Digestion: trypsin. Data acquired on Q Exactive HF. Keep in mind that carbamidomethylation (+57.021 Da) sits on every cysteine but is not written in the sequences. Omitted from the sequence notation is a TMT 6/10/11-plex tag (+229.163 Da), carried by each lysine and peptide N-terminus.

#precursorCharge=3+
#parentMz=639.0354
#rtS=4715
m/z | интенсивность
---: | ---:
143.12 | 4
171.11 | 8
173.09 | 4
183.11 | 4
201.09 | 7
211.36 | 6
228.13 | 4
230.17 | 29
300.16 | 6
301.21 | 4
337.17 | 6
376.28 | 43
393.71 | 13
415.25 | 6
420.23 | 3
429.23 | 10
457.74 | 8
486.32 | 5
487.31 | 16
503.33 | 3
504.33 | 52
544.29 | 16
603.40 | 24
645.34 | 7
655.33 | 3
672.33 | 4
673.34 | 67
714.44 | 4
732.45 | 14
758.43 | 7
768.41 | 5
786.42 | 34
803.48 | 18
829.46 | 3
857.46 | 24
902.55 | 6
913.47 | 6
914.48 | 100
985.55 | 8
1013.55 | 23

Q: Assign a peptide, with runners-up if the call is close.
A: ANEELAGVVAEVQK (very high)

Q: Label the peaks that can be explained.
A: 143.12: VA-CO internal; 171.11: VA internal; 173.09: AE-CO internal; 201.09: AE internal; 228.13: VQ internal; 230.17: tag ion; 300.16: VAE internal; 301.21: b1; 376.28: y1; 415.25: b2; 486.32: y2-H2O; 487.31: y2-NH3; 504.33: y2; 544.29: b3; 603.40: y3; 645.34: a4; 655.33: b4-H2O; 673.34: b4; 714.44: y4-H2O; 732.45: y4; 758.43: a5; 768.41: b5-H2O; 786.42: b5; 803.48: y5; 829.46: a6; 857.46: b6; 902.55: y6; 914.48: b7; 985.55: a8; 1013.55: b8

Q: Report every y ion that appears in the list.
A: y1, y2, y3, y4, y5 and y6.